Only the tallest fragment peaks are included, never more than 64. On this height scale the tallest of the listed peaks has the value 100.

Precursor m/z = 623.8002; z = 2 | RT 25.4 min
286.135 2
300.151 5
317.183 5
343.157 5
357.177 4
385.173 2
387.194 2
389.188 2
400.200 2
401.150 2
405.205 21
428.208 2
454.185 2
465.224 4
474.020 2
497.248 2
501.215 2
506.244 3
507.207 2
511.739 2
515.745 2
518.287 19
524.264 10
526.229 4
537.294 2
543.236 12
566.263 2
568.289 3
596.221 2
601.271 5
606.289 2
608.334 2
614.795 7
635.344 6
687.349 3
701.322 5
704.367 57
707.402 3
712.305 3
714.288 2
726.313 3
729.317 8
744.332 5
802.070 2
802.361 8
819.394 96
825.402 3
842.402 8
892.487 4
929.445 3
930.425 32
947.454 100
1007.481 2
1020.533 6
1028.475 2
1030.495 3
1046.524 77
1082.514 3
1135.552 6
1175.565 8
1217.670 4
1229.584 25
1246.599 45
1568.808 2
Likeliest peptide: AEVQDWLSNGK
Confidence in the match: 0.99
Could also be: none
Elemental formula: C54H83N15O19
Bonds covered: 8 of 10
Protein match: DSBA-like thioredoxin domain-containing protein (PDIGIT_LOCUS8097, A0A9W4UHC4)
Position in protein: 155-165
Organism: Periconia digitata
Assigned peaks:
y4 405.205
y5 518.287
y6 704.367
y7 819.394
y8 947.454
y9 1046.524
y10 1175.565
b3 300.151
b4 428.208
b5 543.236
b6 729.317
b7 842.402
b8 929.445
y4-H2O 387.194
y6-NH3 687.349
y7-NH3 802.361
y8-NH3 930.425
y8-H2O^2 465.224
b6-NH3 712.305
a6 701.322
precursor-H2O^2 614.795
precursor 1246.599
internal VQD 343.157
internal EVQ 357.177

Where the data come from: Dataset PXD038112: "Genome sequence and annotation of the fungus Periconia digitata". Sampled organism(s): Periconia digitata. Experimental condition: strain: Y3 (CNCM I-4278); material: mycelium. Proteolysis was carried out with trypsin. Acquisition was done on timsTOF Pro.